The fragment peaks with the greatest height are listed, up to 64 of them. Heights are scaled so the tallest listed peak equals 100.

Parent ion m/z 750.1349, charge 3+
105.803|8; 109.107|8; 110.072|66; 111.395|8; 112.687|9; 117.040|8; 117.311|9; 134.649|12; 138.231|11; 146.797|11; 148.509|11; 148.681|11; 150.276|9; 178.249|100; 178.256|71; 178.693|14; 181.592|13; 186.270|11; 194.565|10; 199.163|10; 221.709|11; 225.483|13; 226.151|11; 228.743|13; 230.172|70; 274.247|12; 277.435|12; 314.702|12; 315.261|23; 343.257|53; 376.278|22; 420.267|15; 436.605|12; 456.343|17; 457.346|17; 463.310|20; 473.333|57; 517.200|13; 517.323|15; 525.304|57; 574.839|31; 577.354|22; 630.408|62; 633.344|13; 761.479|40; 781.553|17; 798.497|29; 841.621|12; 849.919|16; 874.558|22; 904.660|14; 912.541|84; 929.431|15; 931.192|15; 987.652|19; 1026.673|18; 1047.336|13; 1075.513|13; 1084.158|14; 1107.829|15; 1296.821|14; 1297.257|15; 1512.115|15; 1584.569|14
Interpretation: [+229.1629]-LSSLPANHVIIIAINSK[+229.1629]
ID confidence: secure, 99%
Molecular formula: C97[13C]8H180N24[15N]2O27
Calculated monoisotopic mass: 2247.3720 Da
Precursor mass error: +4.8 ppm
Intensity explained: 45%
Bonds covered: 13 of 16
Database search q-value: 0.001
Protein match: Radical SAM domain protein (Dhaf_4178, B8FTU4)
Taxon: Desulfitobacterium hafniense
Observed mass: 2247.383 Da
Matched peaks: b7 (912.541); cleaved tag (230.172); immonium H (110.072); b4 (630.408); b8(2+) (525.304); b1 (343.257); y5 (761.479); b9(2+) (574.839); b6 (798.497); a1 (315.261); y1 (376.278); y6 (874.558); y3 (577.354); y2 (463.310); y7 (987.652); b3 (517.323)

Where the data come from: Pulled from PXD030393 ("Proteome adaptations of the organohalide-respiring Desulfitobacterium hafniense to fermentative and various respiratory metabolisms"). Species: Desulfitobacterium hafniense DCB-2. Recorded for this sample: strain: DCB-2; material: cells; extract: OFF-Gel peptide fraction; fraction: 12. Digested with trypsin. Spectra from Orbitrap Fusion Lumos, fragmentation method HCD.